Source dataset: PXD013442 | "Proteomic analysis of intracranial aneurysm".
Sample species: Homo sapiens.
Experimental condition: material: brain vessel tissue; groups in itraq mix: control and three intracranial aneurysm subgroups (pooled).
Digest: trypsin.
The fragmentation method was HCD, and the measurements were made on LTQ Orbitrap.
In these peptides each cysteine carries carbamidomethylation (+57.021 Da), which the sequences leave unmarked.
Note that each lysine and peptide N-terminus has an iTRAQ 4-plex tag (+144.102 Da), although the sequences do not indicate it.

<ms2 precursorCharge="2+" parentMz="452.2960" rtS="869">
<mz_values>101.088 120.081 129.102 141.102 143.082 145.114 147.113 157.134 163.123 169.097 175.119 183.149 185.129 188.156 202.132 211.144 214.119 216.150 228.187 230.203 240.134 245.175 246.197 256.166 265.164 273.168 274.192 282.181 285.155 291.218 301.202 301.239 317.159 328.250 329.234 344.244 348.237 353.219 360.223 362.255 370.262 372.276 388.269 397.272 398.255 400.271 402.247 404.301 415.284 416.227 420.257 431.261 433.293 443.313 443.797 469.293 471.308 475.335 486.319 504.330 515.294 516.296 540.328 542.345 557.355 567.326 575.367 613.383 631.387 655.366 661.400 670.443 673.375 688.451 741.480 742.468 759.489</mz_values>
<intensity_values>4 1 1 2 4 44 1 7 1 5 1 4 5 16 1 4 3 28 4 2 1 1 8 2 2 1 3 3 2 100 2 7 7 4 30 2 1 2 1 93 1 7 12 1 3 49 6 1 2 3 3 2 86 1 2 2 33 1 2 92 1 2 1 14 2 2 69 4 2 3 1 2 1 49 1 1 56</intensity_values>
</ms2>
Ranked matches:
  ALAAAAK (confidence 0.99)
Mods: only the fixed ones; Calculated monoisotopic mass: 902.5793 Da; Error: -2.0 ppm; Share of listed intensity explained: 76%; Cleavages seen: 6 of 6; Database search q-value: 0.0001; Residues whose order the peaks leave open: none
What each peak is:
AA internal	143.082
LA-CO internal	157.134
LA internal	185.129
a1	188.156
AAA internal	214.119
b1	216.150
LAA internal	256.166
y1-NH3	274.192
y1	291.218
a2	301.239
b2	329.234
y2-H2O	344.244
y2	362.255
a3	372.276
b3	400.271
y3-H2O	415.284
y3	433.293
a4	443.313
b4	471.308
y4-H2O	486.319
y4	504.330
b5	542.345
y5	575.367
b6	613.383
y6	688.451